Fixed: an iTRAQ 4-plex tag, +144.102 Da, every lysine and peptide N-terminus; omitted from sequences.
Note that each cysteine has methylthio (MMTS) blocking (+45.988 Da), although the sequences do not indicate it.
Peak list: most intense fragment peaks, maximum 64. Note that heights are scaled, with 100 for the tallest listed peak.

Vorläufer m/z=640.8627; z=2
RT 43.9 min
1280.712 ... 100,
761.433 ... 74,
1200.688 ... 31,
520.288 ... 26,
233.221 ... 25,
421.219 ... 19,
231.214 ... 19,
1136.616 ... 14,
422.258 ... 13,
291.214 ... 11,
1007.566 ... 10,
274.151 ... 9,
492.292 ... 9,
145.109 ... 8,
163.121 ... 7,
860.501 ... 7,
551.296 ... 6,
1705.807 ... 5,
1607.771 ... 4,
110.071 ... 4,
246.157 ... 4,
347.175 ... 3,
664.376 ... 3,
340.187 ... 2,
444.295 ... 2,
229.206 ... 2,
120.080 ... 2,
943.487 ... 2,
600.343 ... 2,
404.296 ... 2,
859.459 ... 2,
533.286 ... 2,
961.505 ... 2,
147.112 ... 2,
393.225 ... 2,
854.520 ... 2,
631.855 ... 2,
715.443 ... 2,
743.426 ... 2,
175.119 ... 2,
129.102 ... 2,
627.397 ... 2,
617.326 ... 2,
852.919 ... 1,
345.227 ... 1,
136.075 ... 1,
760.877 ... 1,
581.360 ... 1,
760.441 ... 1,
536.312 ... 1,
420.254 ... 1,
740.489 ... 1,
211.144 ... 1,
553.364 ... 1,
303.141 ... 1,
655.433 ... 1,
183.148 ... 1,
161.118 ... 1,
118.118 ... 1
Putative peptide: EFVPLEMK
Certainty: almost certain, 99%
Precursor mass error: +1.5 ppm; Matched intensity: 67%; Bond coverage: 7 of 7; Measured neutral mass: 1279.711 Da; Order not fixed by the main ion series: none
Peak identities:
- immonium F, 120.080
- intact tag, 145.109
- internal PL-CO, 183.148
- internal PL, 211.144
- a1, 246.157
- b1, 274.151
- y1, 291.214
- internal PLE, 340.187
- a2, 393.225
- b2, 421.219
- y2, 422.258
- a3, 492.292
- b3, 520.288
- y3-H2O, 533.286
- y3, 551.296
- precursor-H2O²⁺, 631.855
- y4, 664.376
- y5-H2O, 743.426
- y5, 761.433
- b6, 859.459
- y6, 860.501
- y7, 1007.566
- precursor, 1280.712

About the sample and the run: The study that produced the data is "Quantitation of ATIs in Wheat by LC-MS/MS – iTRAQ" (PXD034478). The study covers Triticum aestivum and Triticum turgidum subsp. durum. Conditions of this sample: material: wholemeal flour (grain); extract: total extractable protein (50% 1-propanol, Tris-HCl, DTT), tryptic peptides; itraq mix: control cultivar (114, 116) and ATI-silenced line (115, 117). Peptides were generated by digestion with trypsin. Source instrument: Q Exactive HF.